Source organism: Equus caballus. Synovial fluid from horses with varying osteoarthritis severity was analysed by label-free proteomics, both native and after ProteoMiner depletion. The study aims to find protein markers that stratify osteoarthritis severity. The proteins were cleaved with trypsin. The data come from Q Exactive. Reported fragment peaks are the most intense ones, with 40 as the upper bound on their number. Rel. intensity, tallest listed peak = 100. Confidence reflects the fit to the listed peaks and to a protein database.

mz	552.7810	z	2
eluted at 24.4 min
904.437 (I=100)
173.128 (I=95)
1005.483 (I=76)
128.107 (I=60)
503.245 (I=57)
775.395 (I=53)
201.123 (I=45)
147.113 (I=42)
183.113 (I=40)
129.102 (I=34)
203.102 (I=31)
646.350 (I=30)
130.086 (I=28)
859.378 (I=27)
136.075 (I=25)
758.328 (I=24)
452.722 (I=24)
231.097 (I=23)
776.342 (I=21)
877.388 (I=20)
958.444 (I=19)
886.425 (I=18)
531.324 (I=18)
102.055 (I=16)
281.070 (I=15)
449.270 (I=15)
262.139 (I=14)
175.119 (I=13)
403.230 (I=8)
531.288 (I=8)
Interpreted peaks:
147.113	y1 +K
262.139	y2 +D
531.324	y4 +RL
646.350	y5 +D
775.395	y6 +E
904.437	y7 +E
452.722	y7²⁺
1005.483	y8 +T
503.245	y8²⁺
201.123	b2 +VT
958.444	b8
129.102	y1-H2O
130.086	y1-NH3
886.425	y7-H2O
183.113	b2-H2O
173.128	a2
203.102	int. TE-CO
231.097	int. TE
102.055	immonium E
Rank 1: VTEEDRLDK (near certain, 99%)
Modified residues: none | Monoisotopic mass: 1103.5459 Da | Cleavages seen: 7 of 8 | Protein's organism: Equus caballus | Stretches of unproven order: R6-L7